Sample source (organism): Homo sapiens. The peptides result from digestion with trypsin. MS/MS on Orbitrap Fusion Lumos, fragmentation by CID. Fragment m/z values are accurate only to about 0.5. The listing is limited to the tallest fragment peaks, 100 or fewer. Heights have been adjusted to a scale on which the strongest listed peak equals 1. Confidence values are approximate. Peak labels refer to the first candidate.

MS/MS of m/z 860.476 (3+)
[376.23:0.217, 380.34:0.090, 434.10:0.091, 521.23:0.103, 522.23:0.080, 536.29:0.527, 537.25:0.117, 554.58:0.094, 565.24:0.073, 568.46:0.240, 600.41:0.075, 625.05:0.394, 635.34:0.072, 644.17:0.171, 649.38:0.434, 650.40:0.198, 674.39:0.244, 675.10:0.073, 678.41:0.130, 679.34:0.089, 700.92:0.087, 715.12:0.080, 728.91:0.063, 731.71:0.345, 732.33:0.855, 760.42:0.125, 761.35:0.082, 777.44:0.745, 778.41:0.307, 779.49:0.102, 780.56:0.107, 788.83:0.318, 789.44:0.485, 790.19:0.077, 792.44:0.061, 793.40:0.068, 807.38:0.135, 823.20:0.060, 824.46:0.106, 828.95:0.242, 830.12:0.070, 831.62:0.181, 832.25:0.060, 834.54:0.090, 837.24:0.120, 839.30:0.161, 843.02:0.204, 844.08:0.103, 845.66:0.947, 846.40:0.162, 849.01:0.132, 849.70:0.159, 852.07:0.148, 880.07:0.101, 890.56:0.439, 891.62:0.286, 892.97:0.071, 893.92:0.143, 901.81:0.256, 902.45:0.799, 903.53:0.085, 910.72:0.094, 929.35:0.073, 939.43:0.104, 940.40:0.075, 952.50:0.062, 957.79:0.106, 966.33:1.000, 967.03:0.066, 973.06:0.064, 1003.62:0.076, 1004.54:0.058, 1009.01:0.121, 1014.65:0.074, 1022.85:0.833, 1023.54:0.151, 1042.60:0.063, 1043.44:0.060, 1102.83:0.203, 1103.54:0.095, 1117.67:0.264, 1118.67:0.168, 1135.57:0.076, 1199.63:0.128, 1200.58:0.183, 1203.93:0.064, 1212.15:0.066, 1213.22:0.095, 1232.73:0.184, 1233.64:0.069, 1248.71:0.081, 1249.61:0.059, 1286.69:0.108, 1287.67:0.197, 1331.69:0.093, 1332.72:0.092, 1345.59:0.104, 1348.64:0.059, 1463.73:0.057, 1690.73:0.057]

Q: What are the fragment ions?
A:
376.23: y1 +K[TMT6plex]
536.29: y2 +C[Carbamidomethyl]
649.38: y3 +L
777.44: y4 +Q
890.56: y5 +I
1003.62: y6 +L
1117.67: y7 +N
1232.73: y8 +D
1331.69: y9 +V
939.43: b5
1135.57: b7 +PV
568.46: b7++
1248.71: b8 +I
625.05: b8++
674.39: b9++ +V
732.33: b10++ +D
788.83: b11++ +N
845.66: b12++ +L
902.45: b13++ +I
966.33: b14++ +Q
1022.85: b15++ +L
1102.83: b16++ +C[Carbamidomethyl]
760.42: y4-NH3
537.25: y2 isotope
650.40: y3 isotope
778.41: y4 isotope
891.62: y5 isotope
940.40: b5 isotope
1004.54: y6 isotope
1118.67: y7 isotope
1233.64: y8 isotope
1249.61: b8 isotope
1332.72: y9 isotope

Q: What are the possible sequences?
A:
#1 [TMT6plex]-RETYC[Carbamidomethyl]PVIVDNLIQLC[Carbamidomethyl]K[TMT6plex] (prob. 0.99)

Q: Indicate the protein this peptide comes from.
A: Large ribosomal subunit protein mL37 (MRPL37, Q9BZE1), residues 173 to 189.

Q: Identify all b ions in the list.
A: b5, b7, b8, b9, b10, b11, b12, b13, b14, b15 and b16.

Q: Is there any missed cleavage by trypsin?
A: 1 found, after R1.

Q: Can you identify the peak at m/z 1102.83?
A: Ion b16++ is the peak at m/z 1102.83: the first 16 residues (RETYCPVIVDNLIQLC), charge 2+.